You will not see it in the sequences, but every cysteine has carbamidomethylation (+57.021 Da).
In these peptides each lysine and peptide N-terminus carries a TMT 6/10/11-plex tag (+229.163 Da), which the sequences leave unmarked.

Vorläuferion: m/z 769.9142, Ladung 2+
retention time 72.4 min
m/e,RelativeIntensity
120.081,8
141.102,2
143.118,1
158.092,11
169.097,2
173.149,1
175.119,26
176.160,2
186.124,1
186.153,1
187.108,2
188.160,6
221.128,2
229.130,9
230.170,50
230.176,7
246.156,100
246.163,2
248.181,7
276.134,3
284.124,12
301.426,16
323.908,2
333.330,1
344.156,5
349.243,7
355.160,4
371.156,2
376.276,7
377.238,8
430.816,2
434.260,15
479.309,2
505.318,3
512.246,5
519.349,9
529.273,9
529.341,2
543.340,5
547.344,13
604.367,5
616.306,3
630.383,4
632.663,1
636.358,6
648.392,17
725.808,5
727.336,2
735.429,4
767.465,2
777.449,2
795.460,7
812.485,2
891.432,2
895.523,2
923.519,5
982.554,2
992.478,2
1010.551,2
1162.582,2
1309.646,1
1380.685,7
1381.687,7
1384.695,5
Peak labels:
120.081  imm(F)
141.102  int PA-CO
158.092  y1-NH3+
169.097  int PA
175.119  y1+
229.130  y2-NH3+
230.170  tag ion
246.156  y2+
276.134  int FQ
284.124  int PAD
344.156  y3-NH3+
349.243  a1+
355.160  int PADA
371.156  int SPAD
377.238  b1+
434.260  b2+
512.246  y5-NH3+
519.349  a3+
529.273  y5+
547.344  b3+
616.306  y6+
630.383  b4-H2O+
648.392  b4+
727.336  y7-NH3+
767.465  a5+
777.449  b5-H2O+
795.460  b5+
891.432  y8+
895.523  a6+
923.519  b6+
982.554  a7+
992.478  y9+
1010.551  b7+
1162.582  y11+
Candidate: FGLTFQSPADAR
P(correct): 99%
Alternative assignments: none close
Modified residues: only the fixed ones | Share of listed intensity explained: 75% | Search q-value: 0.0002 | Precursor neutral mass: 1537.814 Da | Residues whose order the peaks leave open: P8-D10

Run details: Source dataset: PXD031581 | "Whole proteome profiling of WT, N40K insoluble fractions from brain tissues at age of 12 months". The material is from Mus musculus. The digest was prepared with trypsin. Setup: Q Exactive HF, HCD.